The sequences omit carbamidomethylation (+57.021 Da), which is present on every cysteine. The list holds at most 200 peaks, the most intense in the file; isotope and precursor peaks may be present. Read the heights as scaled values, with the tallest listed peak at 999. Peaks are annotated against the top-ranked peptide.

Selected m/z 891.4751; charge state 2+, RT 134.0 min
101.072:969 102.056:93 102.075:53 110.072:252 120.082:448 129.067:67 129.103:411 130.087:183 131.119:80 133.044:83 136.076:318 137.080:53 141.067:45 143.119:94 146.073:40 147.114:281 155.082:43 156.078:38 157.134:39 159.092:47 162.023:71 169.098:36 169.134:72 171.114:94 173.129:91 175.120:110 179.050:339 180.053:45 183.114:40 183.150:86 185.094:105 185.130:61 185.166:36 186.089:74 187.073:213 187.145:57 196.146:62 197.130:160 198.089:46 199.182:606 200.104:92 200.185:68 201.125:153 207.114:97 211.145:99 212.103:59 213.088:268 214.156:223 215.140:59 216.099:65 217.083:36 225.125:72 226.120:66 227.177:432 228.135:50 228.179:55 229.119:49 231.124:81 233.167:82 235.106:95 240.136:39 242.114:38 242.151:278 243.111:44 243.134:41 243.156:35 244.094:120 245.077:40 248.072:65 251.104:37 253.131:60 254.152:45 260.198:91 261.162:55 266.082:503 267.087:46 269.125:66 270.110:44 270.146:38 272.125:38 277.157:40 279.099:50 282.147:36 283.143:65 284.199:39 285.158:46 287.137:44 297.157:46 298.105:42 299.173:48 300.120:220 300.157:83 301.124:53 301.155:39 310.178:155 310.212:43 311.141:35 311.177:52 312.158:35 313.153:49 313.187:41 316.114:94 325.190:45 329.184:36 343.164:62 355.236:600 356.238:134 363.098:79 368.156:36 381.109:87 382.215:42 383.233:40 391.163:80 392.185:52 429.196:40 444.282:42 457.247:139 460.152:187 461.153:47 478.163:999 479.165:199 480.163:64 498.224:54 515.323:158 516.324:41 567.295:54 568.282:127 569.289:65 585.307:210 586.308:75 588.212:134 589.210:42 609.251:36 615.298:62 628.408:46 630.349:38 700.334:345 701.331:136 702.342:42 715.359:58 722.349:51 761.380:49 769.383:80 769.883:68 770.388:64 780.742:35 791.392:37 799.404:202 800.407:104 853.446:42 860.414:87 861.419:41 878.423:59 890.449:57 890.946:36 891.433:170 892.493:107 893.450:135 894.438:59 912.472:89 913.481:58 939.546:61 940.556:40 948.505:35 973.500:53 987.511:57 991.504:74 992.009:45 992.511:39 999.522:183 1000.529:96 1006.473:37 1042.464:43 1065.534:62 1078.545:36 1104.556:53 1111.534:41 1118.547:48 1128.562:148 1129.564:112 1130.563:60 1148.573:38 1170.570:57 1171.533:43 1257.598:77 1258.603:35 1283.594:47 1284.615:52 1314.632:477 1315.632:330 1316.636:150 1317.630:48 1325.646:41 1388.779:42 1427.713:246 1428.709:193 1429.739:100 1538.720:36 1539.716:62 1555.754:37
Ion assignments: 147.11 -> y1, 310.18 -> y2, 457.25 -> y3, 585.31 -> y4, 700.33 -> y5, 799.40 -> y6, 999.52 -> y8, 1128.56 -> y9, 1257.60 -> y10, 1314.63 -> y11, 1427.71 -> y12, 227.18 -> b2, 355.24 -> b3, 129.10 -> y1-H2O, 130.09 -> y1-NH3, 567.30 -> y4-H2O, 568.28 -> y4-NH3, 1111.53 -> y9-NH3, 769.38 -> y13-H2O(2+), 199.18 -> a2, 282.15 -> internal LGE-H2O, 298.11 -> internal GEE-H2O, 299.17 -> internal QLG, 300.16 -> internal LGE, 316.11 -> internal GEE, 343.16 -> internal VDQ, 391.16 -> internal DQF, 101.07 -> Imm-Q, 102.06 -> Imm-E, 120.08 -> Imm-F, 136.08 -> Imm-Y, 102.08 -> Imm-Q iso1, 137.08 -> Imm-Y iso1, 200.19 -> a2 iso1, 228.18 -> b2 iso1, 356.24 -> b3 iso1, 569.29 -> y4-NH3 iso1, 586.31 -> y4 iso1, 701.33 -> y5 iso1, 769.88 -> y13-H2O(2+) iso1, 770.39 -> y13-H2O(2+) iso2, 800.41 -> y6 iso1, 1000.53 -> y8 iso1, 1129.56 -> y9 iso1, 1130.56 -> y9 iso2, 1258.60 -> y10 iso1, 1315.63 -> y11 iso1, 1316.64 -> y11 iso2, 1317.63 -> y11 iso3, 1428.71 -> y12 iso1
Best hit: LLQLGEESLVDQFYK, probability 0.99
Formula: C82H128N18O26
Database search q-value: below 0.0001
From protein: Nucleoporin (CAALFM_CR00230WA, A0A1D8PRM4)
Protein's organism: Candida albicans
Order not shown by the fragments: S8-L9

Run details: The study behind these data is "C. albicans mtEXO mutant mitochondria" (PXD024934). Organism(s): Candida albicans. The digest was prepared with trypsin. The peptide ions were fragmented by HCD; the mass spectrometer was LTQ Orbitrap Elite.